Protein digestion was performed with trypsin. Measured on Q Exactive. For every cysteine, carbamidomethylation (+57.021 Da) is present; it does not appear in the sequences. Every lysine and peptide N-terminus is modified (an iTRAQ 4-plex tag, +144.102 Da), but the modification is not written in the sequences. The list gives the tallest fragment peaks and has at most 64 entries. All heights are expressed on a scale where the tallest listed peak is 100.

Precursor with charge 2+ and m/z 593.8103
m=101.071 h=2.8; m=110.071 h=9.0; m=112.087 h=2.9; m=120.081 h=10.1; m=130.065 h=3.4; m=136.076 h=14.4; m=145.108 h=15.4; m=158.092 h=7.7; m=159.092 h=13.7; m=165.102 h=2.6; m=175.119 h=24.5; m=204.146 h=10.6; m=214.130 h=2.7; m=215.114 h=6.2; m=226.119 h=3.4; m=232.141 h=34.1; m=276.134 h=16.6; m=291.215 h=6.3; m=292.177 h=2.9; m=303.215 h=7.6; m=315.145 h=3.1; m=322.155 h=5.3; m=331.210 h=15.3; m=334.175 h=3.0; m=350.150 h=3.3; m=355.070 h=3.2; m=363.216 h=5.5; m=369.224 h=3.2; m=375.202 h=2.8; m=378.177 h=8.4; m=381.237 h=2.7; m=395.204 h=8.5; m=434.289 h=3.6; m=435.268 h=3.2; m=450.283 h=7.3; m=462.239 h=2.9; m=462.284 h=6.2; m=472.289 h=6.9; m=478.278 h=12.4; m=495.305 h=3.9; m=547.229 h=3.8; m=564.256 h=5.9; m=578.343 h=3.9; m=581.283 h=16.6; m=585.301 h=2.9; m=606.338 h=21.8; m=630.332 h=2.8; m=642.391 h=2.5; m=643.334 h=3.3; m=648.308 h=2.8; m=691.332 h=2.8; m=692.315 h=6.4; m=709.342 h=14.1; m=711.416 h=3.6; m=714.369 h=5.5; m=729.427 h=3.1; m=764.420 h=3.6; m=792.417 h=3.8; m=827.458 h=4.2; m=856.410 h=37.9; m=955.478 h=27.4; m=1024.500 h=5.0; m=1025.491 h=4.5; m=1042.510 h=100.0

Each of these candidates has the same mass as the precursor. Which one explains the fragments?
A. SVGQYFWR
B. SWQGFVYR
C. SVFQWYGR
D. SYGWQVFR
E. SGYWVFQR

Answer: C
Matched b and y ion counts: 5 for A, 3 for B, 11 for C, 5 for D and 3 for E.

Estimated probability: 99%
Fragment ions:
m/z 175.12: y1
m/z 395.20: y3
m/z 581.28: y4
m/z 709.34: y5
m/z 856.41: y6
m/z 232.14: b1
m/z 331.21: b2
m/z 478.28: b3
m/z 606.34: b4
m/z 792.42: b5
m/z 955.48: b6
m/z 158.09: y1-NH3
m/z 214.13: y2-H2O
m/z 215.11: y2-NH3
m/z 378.18: y3-NH3
m/z 564.26: y4-NH3
m/z 692.32: y5-NH3
m/z 204.15: a1
m/z 303.22: a2
m/z 450.28: a3
m/z 578.34: a4
m/z 764.42: a5
m/z 585.30: prec-NH3++
m/z 276.13: int(FQ)
m/z 315.15: int(QW)
m/z 322.16: int(WY-CO)
m/z 350.15: int(WY)
m/z 375.20: int(VFQ)
m/z 101.07: imm(Q)
m/z 112.09: imm(R-NH3)
m/z 120.08: imm(F)
m/z 136.08: imm(Y)
m/z 159.09: imm(W)
m/z 145.11: whole tag